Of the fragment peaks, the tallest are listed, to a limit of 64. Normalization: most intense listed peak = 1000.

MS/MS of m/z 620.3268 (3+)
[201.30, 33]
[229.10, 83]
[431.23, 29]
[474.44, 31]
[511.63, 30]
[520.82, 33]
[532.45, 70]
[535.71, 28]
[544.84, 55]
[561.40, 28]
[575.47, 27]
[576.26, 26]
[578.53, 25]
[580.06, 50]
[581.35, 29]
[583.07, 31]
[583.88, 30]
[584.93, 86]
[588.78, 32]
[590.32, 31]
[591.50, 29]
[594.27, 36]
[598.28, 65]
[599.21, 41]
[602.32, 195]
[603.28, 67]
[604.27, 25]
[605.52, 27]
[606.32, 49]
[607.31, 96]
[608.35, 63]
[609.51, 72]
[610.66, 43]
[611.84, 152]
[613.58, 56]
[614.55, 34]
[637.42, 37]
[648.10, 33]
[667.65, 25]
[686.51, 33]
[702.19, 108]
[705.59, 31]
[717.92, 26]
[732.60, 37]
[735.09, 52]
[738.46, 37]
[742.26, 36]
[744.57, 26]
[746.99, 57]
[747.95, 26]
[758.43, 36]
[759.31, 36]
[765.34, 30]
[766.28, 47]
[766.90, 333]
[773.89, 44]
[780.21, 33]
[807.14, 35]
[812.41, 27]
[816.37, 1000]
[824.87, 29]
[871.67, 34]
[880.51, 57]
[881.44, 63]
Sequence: VEVEEDGQLKSLTINGK
Match probability: 0.99
Next best: none found
Modifications: none
Molecular formula: C79H135N21O30
Calculated monoisotopic mass: 1857.9684 Da
Precursor mass error: -5.3 ppm
Matched intensity: 39%
From protein: Isoform B of DnaJ homolog subfamily B member 6 (DNAJB6, O75190-2)
Position in protein: 216-232
Residues whose order the peaks leave open: V1-E2, E5-G7, Q8-L12, I14-K17
Assigned peaks: 816.37 y15++, 766.90 y14++, 702.19 y13++, 229.10 b2, 532.45 y5, 758.43 b7, 431.23 y4

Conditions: The sample under study is from Homo sapiens. The proteins underwent trypsin digestion. The fragmentation method was CID, and the measurements were made on LTQ Orbitrap Velos. Fragment m/z values are accurate only to about 0.5.